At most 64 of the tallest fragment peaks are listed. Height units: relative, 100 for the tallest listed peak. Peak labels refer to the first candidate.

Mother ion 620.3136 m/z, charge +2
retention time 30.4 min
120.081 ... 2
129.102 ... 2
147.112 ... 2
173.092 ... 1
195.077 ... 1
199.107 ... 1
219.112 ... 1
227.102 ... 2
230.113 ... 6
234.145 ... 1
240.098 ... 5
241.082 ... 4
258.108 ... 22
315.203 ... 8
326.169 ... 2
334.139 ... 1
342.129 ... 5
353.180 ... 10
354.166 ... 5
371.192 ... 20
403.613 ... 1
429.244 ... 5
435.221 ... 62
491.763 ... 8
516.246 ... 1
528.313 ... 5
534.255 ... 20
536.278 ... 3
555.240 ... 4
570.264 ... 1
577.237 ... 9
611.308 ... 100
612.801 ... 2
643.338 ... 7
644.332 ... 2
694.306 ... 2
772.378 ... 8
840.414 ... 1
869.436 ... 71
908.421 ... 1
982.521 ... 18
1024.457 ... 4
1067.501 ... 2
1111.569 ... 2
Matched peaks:
611.308: p-H2O++
869.436: y8
435.221: y8++
258.108: b2
371.192: b3
982.521: y9
353.180: b3-H2O
315.203: y3
491.763: y9++
772.378: y7
643.338: y6
230.113: a2
240.098: b2-H2O
354.166: b3-NH3
528.313: y5
342.129: internal-PED
429.244: y4
241.082: b2-NH3
555.240: internal-PEDVN
694.306: b6-H2O
129.102: y1-H2O
147.112: y1
227.102: internal-PE
1111.569: y10
199.107: internal-PE-CO
Likeliest peptide: QELPEDVNPAK [confident, 99%]
Elemental formula: C53H86N14O20; Monoisotopic mass: 1238.6143 Da; Share of listed intensity explained: 87%; Backbone bonds with an ion: 9 of 10; Protein match: Advillin (AVIL, O75366); Taxon: Homo sapiens; Neutral mass: 1238.613 Da; Residues whose order the peaks leave open: P9-A10

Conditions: Organism(s): Homo sapiens. Fragmented by HCD.